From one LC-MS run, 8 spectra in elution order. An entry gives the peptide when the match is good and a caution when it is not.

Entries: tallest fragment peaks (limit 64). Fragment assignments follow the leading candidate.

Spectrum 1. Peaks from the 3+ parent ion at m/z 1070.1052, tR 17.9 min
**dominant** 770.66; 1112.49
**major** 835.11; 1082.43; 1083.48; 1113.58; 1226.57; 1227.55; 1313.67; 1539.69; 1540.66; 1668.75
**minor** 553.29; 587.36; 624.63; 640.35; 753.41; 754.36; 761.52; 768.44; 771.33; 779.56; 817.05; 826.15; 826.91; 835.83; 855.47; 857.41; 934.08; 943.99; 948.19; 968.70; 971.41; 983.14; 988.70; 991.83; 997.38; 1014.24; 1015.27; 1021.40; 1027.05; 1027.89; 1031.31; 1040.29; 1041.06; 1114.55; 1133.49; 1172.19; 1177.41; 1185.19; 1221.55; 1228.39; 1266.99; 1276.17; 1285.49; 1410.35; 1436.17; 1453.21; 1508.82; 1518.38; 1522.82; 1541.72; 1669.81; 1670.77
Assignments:
m/z 553.29: y4
m/z 640.35: y5
m/z 768.44: y6
m/z 855.47: y7
m/z 1112.49: y9
m/z 1226.57: y10
m/z 1313.67: y11
m/z 1539.69: y13
m/z 971.41: y17 2+
m/z 1015.27: y18 2+
m/z 1185.19: y22 2+
m/z 753.41: b8
m/z 771.33: b17 2+
m/z 991.83: b21 2+
m/z 1177.41: b24 2+
m/z 1410.35: b28 2+
m/z 934.08: y16-H2O 2+
m/z 1276.17: b26-H2O 2+
m/z 1508.82: b30-H2O 2+
m/z 754.36: b8 isotope
m/z 1113.58: y9 isotope
m/z 1540.66: y13 isotope
ID: GGQGHGC[+57.0215]VSGGQ[+0.9840]PSGC[+57.0215]GQPESNPC[+57.0215]SQSYSQR
Assignment confidence: 0.45
Competing matches: GGQ[+0.9840]GHGC[+57.0215]VSGGQPSGC[+57.0215]GQPESNPC[+57.0215]SQSYSQR, 0.10; GGQGHGC[+57.0215]VSGGQPSGC[+57.0215]GQPESNPC[+57.0215]SQSYSQR at M+1, 0.10; another sequence or form, 0.35

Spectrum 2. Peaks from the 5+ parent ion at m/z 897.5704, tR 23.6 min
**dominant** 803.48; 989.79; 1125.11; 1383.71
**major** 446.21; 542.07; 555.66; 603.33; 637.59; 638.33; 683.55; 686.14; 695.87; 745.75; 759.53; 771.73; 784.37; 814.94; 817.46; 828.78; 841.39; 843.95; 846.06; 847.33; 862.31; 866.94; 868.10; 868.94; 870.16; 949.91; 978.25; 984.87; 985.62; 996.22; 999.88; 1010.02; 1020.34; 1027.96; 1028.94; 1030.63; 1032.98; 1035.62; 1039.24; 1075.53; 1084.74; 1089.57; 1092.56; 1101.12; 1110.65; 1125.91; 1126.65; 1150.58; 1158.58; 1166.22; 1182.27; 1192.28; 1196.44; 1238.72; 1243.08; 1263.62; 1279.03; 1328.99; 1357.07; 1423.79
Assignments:
m/z 1328.99: y23 2+
m/z 446.21: b3
m/z 814.94: b14 2+
m/z 603.33: y6-H2O
m/z 1092.56: b10-H2O
ID: RC[+57.0215]EC[+57.0215]GPGGHVTC[+57.0215]QEGAAC[+57.0215]GPHEEC[+57.0215]RLEDGVQAC[+57.0215]HATGC[+57.0215]GR at M+1
Assignment confidence: 0.40
Competing matches: another sequence or form, 0.60

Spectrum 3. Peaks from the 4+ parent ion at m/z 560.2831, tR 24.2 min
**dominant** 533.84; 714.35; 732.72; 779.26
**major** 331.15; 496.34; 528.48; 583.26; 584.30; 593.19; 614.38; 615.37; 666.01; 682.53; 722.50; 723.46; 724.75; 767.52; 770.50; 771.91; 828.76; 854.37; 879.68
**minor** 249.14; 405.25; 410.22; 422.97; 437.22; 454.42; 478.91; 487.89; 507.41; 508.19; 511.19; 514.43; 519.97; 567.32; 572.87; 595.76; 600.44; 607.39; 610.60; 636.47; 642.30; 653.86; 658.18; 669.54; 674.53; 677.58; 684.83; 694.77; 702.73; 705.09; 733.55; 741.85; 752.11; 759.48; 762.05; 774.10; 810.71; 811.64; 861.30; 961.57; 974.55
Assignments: nothing assigned
ID: unassigned

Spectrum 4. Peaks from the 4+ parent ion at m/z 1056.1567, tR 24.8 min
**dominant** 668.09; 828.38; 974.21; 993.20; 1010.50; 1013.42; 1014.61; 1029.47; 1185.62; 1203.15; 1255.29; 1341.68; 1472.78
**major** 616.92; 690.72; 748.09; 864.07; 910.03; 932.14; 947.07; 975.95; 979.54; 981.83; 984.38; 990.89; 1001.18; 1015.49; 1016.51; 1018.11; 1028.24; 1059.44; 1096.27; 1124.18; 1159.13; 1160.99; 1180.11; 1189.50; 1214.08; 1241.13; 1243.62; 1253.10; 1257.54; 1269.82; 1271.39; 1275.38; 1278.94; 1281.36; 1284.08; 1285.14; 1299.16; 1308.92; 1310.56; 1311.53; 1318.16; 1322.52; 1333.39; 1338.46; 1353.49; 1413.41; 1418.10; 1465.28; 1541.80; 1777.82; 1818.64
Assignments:
m/z 668.09: y5
m/z 1243.62: y9
m/z 1028.24: y16 2+
m/z 1159.13: y18 2+
m/z 981.83: y23 3+
m/z 1214.08: y28 3+
m/z 1013.42: b8
m/z 748.09: b12 2+
m/z 975.95: y23-H2O 3+
m/z 1014.61: b8 isotope
ID: TLDHDRC[+57.0215]DQHTDC[+57.0215]YSC[+57.0215]TANTNDC[+57.0215]HWC[+57.0215]NDHC[+57.0215]VPR at M+1
Assignment confidence: 0.80
Competing matches: another sequence or form, 0.20

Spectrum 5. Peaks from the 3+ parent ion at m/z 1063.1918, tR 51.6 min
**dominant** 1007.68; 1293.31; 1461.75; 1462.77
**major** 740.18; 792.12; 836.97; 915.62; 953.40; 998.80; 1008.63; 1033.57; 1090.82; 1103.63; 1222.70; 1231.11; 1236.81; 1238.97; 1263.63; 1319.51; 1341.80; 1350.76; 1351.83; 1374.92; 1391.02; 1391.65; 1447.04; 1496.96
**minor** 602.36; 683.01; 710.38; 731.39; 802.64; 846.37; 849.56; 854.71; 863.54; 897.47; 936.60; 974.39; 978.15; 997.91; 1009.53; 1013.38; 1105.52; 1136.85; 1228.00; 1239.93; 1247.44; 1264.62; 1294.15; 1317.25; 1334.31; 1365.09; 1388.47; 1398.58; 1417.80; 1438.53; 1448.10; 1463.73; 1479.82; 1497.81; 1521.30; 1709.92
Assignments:
m/z 602.36: y5
m/z 915.62: y8
m/z 1103.63: y10
m/z 1263.63: y11
m/z 683.01: y12 2+
m/z 1461.75: y13
m/z 1090.82: y19 2+
m/z 1238.97: y22 2+
m/z 1317.25: y23 2+
m/z 1391.02: y24 2+
m/z 1496.96: y26 2+
m/z 710.38: b6
m/z 1007.68: b9
m/z 1222.70: b11
m/z 1350.76: b12
m/z 740.18: b13 2+
m/z 863.54: b15 2+
m/z 1136.85: b20 2+
m/z 1236.81: b22 2+
m/z 1293.31: b23 2+
m/z 1033.57: b18-H2O 2+
m/z 1447.04: y25 2+ or b26 2+
m/z 1008.63: b9 isotope
m/z 1264.62: y11 isotope
m/z 1351.83: b12 isotope
m/z 1462.77: y13 isotope
ID: GHVLFRPTVSQQQSC[+57.0215]PTC[+57.0215]STSLLNGHFK at M+1
Assignment confidence: 0.90
Competing matches: -

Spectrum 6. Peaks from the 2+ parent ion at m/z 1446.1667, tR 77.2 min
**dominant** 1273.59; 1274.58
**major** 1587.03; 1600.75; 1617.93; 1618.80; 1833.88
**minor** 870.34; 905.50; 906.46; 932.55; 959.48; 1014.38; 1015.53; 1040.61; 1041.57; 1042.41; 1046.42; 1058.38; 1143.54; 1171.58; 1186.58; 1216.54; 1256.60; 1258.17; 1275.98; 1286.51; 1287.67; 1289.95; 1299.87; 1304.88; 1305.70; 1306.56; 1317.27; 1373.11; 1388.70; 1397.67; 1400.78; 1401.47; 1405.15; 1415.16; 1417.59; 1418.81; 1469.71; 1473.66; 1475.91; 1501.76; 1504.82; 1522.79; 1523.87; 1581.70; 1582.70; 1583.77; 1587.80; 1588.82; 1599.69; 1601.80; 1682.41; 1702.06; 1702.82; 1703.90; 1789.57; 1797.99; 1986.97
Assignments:
m/z 1587.80: y15
m/z 1702.82: y16
m/z 1833.88: y17
m/z 1186.58: y23 2+
m/z 1273.59: y25 2+
m/z 1317.27: y26 2+
m/z 959.48: b10
m/z 1058.38: b11
m/z 1417.59: b14
m/z 1256.60: y12-H2O
m/z 1986.97: y19-NH3
m/z 870.34: b9-H2O
m/z 1171.58: b12-H2O
m/z 1286.51: b13-H2O
m/z 1599.69: b16-H2O
m/z 1588.82: y15 isotope
m/z 1703.90: y16 isotope
ID: EESSSGSSHAVMDISLPTGISAN[+0.9840]EEDLK
Assignment confidence: 0.45
Competing matches: another sequence or form, 0.55

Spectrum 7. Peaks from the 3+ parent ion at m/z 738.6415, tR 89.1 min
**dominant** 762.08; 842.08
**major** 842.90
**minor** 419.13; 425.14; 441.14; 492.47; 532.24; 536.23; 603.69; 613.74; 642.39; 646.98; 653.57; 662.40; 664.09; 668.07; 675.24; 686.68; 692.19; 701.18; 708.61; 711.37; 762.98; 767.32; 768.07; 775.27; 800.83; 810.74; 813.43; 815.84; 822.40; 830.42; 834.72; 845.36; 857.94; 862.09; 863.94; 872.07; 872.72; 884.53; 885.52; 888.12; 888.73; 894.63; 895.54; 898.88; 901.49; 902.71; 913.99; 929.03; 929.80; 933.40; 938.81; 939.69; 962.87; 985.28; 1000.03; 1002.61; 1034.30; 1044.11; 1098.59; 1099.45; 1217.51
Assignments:
m/z 425.14: y3
m/z 653.57: y5
m/z 813.43: y6
m/z 884.53: y7
m/z 664.09: y12 2+
m/z 762.08: y14 2+
m/z 842.08: y15 2+
m/z 898.88: y16 2+
m/z 419.13: b3
m/z 532.24: b4
m/z 692.19: b5
m/z 1217.51: b11
m/z 885.52: y7 isotope
ID: C[+39.9949]DC[+57.0215]IC[+57.0215]PVGSQGLAC[+57.0215]EVSYR
Assignment confidence: 0.75
Competing matches: another sequence or form, 0.25

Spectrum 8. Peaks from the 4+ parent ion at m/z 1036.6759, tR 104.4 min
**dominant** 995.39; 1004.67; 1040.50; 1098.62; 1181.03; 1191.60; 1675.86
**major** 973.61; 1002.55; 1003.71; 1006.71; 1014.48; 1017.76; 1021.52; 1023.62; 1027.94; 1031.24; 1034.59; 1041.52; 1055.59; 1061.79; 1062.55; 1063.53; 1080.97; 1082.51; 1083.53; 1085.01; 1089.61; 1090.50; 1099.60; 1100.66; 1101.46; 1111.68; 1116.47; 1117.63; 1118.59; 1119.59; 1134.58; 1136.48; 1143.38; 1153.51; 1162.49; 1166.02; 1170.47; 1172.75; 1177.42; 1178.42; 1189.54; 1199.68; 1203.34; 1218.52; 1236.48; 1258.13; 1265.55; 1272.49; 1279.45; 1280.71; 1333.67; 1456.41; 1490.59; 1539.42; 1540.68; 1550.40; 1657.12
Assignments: nothing assigned
ID: none found

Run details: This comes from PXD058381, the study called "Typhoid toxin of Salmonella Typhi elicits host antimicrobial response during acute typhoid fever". The sample derives from Homo sapiens. Plasma immunodepleted of 14 abundant proteins (MARS-14), acetone precipitated, S-Trap trypsin digestion; nanoLC (125 min gradient, C18) on Orbitrap Elite, label-free quantification with MaxQuant. Conditions of this sample: material: blood plasma, immunodepleted of 14 abundant proteins. The peptides result from digestion with trypsin. The measurements used LTQ Orbitrap Elite as the mass spectrometer and CID for fragmentation. MS2 resolution: low (0.5 m/z tolerance).